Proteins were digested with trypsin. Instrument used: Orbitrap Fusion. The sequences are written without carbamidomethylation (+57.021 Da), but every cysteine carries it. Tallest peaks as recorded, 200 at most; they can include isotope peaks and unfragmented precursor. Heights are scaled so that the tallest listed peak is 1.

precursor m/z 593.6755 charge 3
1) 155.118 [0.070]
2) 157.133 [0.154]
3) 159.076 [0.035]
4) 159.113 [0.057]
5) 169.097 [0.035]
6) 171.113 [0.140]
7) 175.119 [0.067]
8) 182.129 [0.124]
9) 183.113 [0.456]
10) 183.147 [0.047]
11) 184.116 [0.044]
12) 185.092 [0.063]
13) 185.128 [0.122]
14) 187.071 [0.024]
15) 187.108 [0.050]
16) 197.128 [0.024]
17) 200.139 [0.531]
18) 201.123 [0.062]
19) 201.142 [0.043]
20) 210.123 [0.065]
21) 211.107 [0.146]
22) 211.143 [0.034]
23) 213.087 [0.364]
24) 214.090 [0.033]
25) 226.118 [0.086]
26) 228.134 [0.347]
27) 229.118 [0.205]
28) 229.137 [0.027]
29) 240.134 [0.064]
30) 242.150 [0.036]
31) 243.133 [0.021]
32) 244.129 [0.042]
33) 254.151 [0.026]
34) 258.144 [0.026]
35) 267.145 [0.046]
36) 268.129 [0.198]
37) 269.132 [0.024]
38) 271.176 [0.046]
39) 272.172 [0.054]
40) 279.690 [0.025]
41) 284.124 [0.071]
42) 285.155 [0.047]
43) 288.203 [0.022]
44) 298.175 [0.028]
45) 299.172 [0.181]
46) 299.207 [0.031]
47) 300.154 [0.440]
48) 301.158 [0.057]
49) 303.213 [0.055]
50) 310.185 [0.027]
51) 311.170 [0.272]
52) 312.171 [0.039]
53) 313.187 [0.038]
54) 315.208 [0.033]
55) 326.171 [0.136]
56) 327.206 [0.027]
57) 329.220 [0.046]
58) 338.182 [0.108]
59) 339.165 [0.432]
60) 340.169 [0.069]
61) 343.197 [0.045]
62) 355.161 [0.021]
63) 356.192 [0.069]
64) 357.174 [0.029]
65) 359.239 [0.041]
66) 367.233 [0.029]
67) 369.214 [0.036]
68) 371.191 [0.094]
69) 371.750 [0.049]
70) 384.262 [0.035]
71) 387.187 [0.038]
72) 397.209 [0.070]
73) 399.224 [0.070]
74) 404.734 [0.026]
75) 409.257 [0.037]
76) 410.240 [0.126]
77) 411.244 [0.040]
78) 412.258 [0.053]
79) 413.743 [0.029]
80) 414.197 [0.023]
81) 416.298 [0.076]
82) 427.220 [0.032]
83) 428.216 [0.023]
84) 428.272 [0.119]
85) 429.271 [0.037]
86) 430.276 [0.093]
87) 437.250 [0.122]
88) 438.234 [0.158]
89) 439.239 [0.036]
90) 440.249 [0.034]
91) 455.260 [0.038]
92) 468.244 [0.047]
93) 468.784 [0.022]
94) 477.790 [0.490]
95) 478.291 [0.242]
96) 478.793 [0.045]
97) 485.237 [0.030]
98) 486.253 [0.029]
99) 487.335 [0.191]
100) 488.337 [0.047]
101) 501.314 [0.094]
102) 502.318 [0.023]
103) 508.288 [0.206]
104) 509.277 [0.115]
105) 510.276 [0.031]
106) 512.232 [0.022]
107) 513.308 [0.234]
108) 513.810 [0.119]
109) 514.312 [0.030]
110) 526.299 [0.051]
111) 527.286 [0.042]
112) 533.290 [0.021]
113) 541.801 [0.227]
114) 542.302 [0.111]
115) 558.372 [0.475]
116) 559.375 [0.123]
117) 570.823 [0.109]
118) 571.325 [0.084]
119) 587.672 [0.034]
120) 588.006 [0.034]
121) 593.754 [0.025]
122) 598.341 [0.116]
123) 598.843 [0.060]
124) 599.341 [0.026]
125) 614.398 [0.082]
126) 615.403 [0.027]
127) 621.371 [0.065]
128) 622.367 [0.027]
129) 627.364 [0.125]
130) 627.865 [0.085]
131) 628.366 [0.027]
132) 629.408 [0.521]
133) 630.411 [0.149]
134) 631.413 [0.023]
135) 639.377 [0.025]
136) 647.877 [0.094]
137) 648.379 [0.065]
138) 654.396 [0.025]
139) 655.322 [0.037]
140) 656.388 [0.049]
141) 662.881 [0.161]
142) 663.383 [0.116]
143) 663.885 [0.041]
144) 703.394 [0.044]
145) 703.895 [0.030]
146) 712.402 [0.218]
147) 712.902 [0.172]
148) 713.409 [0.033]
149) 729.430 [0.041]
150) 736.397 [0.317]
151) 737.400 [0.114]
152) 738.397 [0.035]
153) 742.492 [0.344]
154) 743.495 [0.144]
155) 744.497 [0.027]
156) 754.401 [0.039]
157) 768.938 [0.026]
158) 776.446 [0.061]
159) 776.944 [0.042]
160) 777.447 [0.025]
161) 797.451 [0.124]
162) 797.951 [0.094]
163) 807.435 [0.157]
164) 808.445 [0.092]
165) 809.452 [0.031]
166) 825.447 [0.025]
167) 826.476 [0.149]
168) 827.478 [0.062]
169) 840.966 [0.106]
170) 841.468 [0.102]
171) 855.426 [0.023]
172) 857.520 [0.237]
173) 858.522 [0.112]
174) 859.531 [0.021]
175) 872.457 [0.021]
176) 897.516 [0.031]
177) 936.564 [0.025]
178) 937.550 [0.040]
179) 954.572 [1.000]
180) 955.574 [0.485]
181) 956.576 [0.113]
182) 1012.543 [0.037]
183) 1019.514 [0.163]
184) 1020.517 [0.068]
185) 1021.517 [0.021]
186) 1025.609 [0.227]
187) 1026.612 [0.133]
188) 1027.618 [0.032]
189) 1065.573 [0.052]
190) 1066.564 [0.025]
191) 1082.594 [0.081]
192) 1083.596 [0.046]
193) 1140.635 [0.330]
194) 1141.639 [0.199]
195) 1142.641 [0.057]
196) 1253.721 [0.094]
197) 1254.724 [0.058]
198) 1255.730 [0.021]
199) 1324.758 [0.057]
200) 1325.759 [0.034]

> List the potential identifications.
1. QVGAVALDAPDLAAALRK	firm

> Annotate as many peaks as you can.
[(157.13, "int AL-CO"), (159.08, "int DA-CO"), (169.10, "int AP"), (171.11, "int AV"), (185.09, "int PD-CO"), (185.13, "int AL"), (187.07, "int DA"), (200.14, "a2"), (201.12, "int LD-CO"), (201.14, "a2 13C"), (210.12, "b2-H2O"), (211.11, "b2-NH3"), (213.09, "int PD"), (214.09, "int PD 13C"), (228.13, "b2"), (229.12, "int LD"), (229.14, "b2 13C"), (242.15, "int AVA"), (267.15, "b3-H2O"), (268.13, "b3-NH3"), (269.13, "b3-NH3 13C"), (271.18, "y5-NH3^2"), (279.69, "y5^2"), (284.12, "int DAP"), (285.16, "b3"), (299.17, "int GAVA"), (300.15, "int ALD"), (301.16, "int ALD 13C"), (303.21, "y2"), (315.21, "y6^2"), (326.17, "int PDL"), (338.18, "b4-H2O"), (339.17, "b4-NH3"), (340.17, "b4-NH3 13C"), (356.19, "b4"), (371.19, "int ALDA"), (371.75, "y7^2"), (397.21, "int LDAP"), (399.22, "int VALD"), (416.30, "y3"), (437.25, "b5-H2O"), (438.23, "b5-NH3"), (439.24, "b5-NH3 13C"), (455.26, "b5"), (468.24, "int PDLAA"), (468.78, "y9-H2O^2"), (477.79, "y9^2"), (478.29, "y9^2 13C"), (478.79, "y9^2 13C2"), (487.34, "y4"), (488.34, "y4 13C"), (508.29, "b6-H2O"), (513.31, "y10^2"), (513.81, "y10^2 13C"), (514.31, "y10^2 13C2"), (526.30, "b6"), (558.37, "y5"), (559.38, "y5 13C"), (570.82, "y11^2"), (571.33, "y11^2 13C"), (587.67, "prec-H2O^3"), (588.01, "prec-H2O^3 13C"), (621.37, "b7-H2O"), (627.36, "y12^2"), (627.87, "y12^2 13C"), (628.37, "y12^2 13C2"), (629.41, "y6"), (630.41, "y6 13C"), (631.41, "y6 13C2"), (639.38, "b7"), (662.88, "y13^2"), (663.38, "y13^2 13C"), (663.89, "y13^2 13C2"), (736.40, "b8-H2O"), (737.40, "b8-H2O 13C"), (738.40, "b8-H2O 13C2"), (742.49, "y7"), (743.50, "y7 13C"), (744.50, "y7 13C2"), (754.40, "b8"), (776.45, "y16^2"), (776.94, "y16^2 13C"), (777.45, "y16^2 13C2"), (797.45, "a9"), (807.44, "b9-H2O"), (808.45, "b9-H2O 13C"), (809.45, "b9-H2O 13C2"), (825.45, "b9"), (857.52, "y8"), (858.52, "y8 13C"), (859.53, "y8 13C2"), (936.56, "y9-H2O"), (937.55, "y9-NH3"), (954.57, "y9"), (955.57, "y9 13C"), (956.58, "y9 13C2"), (1019.51, "b11-H2O"), (1020.52, "b11-H2O 13C"), (1021.52, "b11-H2O 13C2"), (1025.61, "y10"), (1026.61, "y10 13C"), (1027.62, "y10 13C2"), (1140.64, "y11"), (1141.64, "y11 13C"), (1142.64, "y11 13C2"), (1253.72, "y12"), (1254.72, "y12 13C"), (1255.73, "y12 13C2"), (1324.76, "y13"), (1325.76, "y13 13C")]
Probable co-eluting peptide: VSGIEVLPITDLDRPR (3+), giving y1 175.12, b2 187.11, b3 244.13, y2 272.17, y3 428.27, b5 486.25, y5 656.39, y7 872.46, y9 1082.59